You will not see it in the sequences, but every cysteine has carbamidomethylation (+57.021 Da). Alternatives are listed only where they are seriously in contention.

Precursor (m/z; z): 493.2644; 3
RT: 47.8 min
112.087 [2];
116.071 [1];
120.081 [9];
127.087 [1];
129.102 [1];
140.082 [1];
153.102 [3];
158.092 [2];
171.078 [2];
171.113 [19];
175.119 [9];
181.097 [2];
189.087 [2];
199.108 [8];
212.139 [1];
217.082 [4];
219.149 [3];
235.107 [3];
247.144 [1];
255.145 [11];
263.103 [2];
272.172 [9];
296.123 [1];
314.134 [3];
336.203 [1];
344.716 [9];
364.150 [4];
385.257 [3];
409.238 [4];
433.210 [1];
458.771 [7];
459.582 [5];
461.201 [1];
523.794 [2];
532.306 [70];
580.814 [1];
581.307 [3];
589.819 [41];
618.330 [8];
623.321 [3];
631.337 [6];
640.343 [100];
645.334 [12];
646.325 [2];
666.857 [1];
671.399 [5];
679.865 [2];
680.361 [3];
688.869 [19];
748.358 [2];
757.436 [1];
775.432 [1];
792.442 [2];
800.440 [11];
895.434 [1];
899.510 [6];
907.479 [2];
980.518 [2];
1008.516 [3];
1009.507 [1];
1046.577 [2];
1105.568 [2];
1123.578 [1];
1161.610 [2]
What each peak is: R-NH3 immonium (112.087), F immonium (120.081), y1-NH3 (158.092), a2 (171.113), y1 (175.119), b2-H2O (181.097), int(TD-CO) (189.087), b2 (199.108), int(TD) (217.082), int(FV-CO) (219.149), int(DF-CO) (235.107), int(FV) (247.144), y2-NH3 (255.145), int(DF) (263.103), y2 (272.172), int(PTD-H2O) (296.123), int(PTD) (314.134), y5-NH3++ (336.203), y5++ (344.716), int(TDF) (364.150), y3 (385.257), y6++ (409.238), y7++ (458.771), y11+++ (459.582), int(PTDF) (461.201), y8-NH3++ (523.794), y8++ (532.306), y9-H2O++ (580.814), y9-NH3++ (581.307), y9++ (589.819), y10-H2O++ (631.337), y10++ (640.343), y5-NH3 (671.399), y11-H2O++ (679.865), y11-NH3++ (680.361), y11++ (688.869), y6-NH3 (800.440), y7-NH3 (899.510), y8-NH3 (1046.577), y9-NH3 (1161.610)
Likeliest peptide: TPTDFVERFLPR (99%)
Modifications: none; Calculated mass: 1476.7725 Da; Bonds covered: 10 of 11; Precursor neutral mass: 1476.771 Da

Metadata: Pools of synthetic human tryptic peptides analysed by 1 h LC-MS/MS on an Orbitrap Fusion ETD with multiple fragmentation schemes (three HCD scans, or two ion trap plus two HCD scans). Sample conditions: run type: standard. Fragmentation was done with HCD. Material: synthetic peptides.